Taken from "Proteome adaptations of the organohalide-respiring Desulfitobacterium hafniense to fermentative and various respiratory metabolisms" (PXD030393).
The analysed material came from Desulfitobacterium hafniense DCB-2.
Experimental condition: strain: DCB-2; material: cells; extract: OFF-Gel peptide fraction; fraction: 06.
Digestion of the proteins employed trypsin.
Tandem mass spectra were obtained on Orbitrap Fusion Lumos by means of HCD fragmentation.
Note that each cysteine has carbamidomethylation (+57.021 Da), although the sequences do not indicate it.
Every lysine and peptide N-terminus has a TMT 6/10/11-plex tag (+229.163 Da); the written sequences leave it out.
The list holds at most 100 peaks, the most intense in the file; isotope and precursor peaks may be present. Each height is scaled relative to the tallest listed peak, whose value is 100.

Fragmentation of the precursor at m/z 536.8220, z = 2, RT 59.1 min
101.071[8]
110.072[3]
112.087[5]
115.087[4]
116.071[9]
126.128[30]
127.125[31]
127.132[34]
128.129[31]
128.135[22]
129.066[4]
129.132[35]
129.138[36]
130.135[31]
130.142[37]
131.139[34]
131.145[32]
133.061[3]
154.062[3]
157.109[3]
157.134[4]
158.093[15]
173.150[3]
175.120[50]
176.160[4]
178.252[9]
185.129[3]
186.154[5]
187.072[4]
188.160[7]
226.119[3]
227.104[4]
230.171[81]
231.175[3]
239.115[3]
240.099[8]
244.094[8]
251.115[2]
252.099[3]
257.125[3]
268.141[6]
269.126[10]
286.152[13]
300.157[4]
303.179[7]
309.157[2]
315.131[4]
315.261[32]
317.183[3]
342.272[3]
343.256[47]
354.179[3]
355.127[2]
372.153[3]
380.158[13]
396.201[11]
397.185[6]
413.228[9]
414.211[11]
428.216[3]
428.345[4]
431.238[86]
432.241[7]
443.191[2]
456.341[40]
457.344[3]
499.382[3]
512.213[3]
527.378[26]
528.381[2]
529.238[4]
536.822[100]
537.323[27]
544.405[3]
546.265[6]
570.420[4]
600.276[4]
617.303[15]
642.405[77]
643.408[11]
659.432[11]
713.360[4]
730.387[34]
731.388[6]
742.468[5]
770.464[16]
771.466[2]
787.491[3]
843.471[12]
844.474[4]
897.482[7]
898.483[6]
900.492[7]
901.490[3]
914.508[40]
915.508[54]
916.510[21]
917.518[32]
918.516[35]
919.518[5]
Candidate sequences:
- IIADQQR (99%)
Mods: only the fixed ones
Chemical formula: C43[13C]4H82N13[15N]O14
Error: +5.1 ppm
Bond coverage: 6 of 6
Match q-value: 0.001
Peak annotations:
ion	m/z
Q immonium	101.071
R-NH3 immonium	112.087
reporter	126.128
reporter	127.125
reporter	127.132
reporter	128.129
reporter	128.135
reporter	129.132
reporter	129.138
reporter	130.135
reporter	130.142
reporter	131.139
reporter	131.145
y1-H2O+	157.109
internal IA-CO	157.134
y1-NH3+	158.093
y1+	175.120
internal IA	185.129
internal AD	187.072
whole tag	230.171
whole tag isotope	231.175
internal DQ	244.094
internal QQ	257.125
y2-NH3+	286.152
internal IAD	300.157
y2+	303.179
y5++	309.157
internal ADQ	315.131
a1+	315.261
b1+	343.256
internal DQQ	372.153
y3-H2O+	413.228
y3-NH3+	414.211
internal IADQ	428.216
a2+	428.345
y3+	431.238
y3+ isotope	432.241
internal ADQQ	443.191
b2+	456.341
b2+ isotope	457.344
a3+	499.382
b3+	527.378
b3+ isotope	528.381
y4-NH3+	529.238
parent++	536.822
parent++ isotope	537.323
y4+	546.265
y5-NH3+	600.276
y5+	617.303
b4+	642.405
b4+ isotope	643.408
y6-NH3+	713.360
y6+	730.387
y6+ isotope	731.388
a5+	742.468
b5+	770.464
b5+ isotope	771.466